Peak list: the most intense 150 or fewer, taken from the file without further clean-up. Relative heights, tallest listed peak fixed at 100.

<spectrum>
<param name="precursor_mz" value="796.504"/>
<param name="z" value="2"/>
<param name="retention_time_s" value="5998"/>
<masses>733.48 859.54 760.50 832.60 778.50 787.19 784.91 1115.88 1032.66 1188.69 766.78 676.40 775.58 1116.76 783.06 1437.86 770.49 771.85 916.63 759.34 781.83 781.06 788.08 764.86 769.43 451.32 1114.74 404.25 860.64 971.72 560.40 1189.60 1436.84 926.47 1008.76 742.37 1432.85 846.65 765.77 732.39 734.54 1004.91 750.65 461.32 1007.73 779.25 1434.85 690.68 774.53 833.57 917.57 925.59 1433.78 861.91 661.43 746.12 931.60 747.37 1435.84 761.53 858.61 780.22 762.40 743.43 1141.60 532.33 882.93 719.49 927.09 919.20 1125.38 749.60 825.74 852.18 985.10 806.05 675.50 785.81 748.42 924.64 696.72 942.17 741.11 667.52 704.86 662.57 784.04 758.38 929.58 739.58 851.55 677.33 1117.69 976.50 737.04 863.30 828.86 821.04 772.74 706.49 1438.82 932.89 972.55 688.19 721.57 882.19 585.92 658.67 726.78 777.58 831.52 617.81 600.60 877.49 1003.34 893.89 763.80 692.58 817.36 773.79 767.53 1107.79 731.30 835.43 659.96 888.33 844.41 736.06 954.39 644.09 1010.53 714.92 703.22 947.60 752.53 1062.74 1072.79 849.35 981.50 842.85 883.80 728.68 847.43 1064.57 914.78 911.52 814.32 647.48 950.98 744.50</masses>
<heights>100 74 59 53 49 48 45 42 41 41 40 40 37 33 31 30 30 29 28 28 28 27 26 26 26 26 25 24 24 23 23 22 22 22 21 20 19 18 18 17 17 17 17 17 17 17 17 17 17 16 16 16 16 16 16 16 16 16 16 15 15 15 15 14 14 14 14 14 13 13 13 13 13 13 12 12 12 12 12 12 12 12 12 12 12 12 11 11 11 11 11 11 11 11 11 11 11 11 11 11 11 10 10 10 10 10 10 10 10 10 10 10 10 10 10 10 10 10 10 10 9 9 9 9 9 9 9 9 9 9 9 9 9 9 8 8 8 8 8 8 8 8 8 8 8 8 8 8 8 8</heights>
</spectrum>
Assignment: (tmtpro)-VGVTVVGPQK(tmtpro) (99%)
Explained intensity: 28% | Cleavages seen: 8 of 9 | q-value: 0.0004 | Species: Homo sapiens | Observed mass: 1590.993 Da
Assigned peaks: y1 at 451.32, y3 at 676.40, y4 at 733.48, y5 at 832.60, y6 at 931.60, y7 at 1032.66, y9 at 1188.69, b1 at 404.25, b2 at 461.32, b3 at 560.40, b4 at 661.43, b5 at 760.50, b6 at 859.54, b7 at 916.63, a3 at 532.33, parent-H2O^2+ at 787.19, y3 13C at 677.33, y4 13C at 734.54, b5 13C at 761.53, y5 13C at 833.57, b6 13C at 860.64, b7 13C at 917.57, y9 13C at 1189.60

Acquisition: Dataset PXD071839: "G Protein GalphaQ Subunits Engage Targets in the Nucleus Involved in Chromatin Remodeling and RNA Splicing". Species of origin: Homo sapiens. Sample conditions: strain: HEK293A; material: cells; extract: streptavidin pulldown of biotinylated proteins; multiplexed conditions: Galphaq(Q209L)-TurboID, Galphaq(wild type)-TurboID, TurboID-CaaX control. The proteins were cleaved with trypsin. Instrument: Orbitrap Fusion; fragmentation: CID. MS2 resolution: low (0.5 m/z tolerance).